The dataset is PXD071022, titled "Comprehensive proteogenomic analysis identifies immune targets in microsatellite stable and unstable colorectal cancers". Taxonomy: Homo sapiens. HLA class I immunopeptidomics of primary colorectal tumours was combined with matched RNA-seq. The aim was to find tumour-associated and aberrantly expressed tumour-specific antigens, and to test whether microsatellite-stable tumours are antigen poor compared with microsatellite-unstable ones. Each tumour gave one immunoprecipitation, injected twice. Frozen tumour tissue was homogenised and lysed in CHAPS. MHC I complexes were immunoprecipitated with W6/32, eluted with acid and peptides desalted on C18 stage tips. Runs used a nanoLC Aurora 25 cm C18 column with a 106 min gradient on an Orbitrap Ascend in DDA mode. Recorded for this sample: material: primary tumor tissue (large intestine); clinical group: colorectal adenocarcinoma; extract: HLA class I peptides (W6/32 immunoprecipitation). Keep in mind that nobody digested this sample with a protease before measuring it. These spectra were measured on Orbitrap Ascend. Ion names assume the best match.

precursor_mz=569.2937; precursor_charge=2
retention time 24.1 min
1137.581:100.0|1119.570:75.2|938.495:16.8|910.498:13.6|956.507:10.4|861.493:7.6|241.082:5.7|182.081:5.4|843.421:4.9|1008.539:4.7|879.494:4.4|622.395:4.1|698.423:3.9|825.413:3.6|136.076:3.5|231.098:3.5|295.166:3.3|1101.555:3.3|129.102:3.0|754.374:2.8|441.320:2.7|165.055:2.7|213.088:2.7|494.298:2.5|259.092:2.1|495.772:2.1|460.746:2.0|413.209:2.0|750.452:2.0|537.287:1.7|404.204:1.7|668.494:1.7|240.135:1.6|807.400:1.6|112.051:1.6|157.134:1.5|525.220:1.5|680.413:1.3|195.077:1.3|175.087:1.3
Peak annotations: 182.081 (y1 +Y), 295.166 (y2 +L), 494.298 (y4 +KA), 622.395 (y5 +K), 750.452 (y6 +Q), 879.494 (y7 +E), 1008.539 (y8 +E), 259.092 (b2 +EE), 843.421 (b7), 956.507 (b8 +L), 495.772 (y8-18^2), 241.082 (b2-18), 754.374 (b6-18), 825.413 (b7-18), 413.209 (b7-18^2), 938.495 (b8-18), 231.098 (a2), 1137.581 (p), 441.320 (int(KKAL)), 136.076 (imm Y)
Rank 1: EEEQKKALY
Est. probability: 0.99
Runners-up: none
Mods: none
Chemical formula: C50H80N12O18
Error: +1.3 ppm
Explained intensity: 59%
Cleavages seen: 7 of 8
Residues the ladder does not order: K6-A7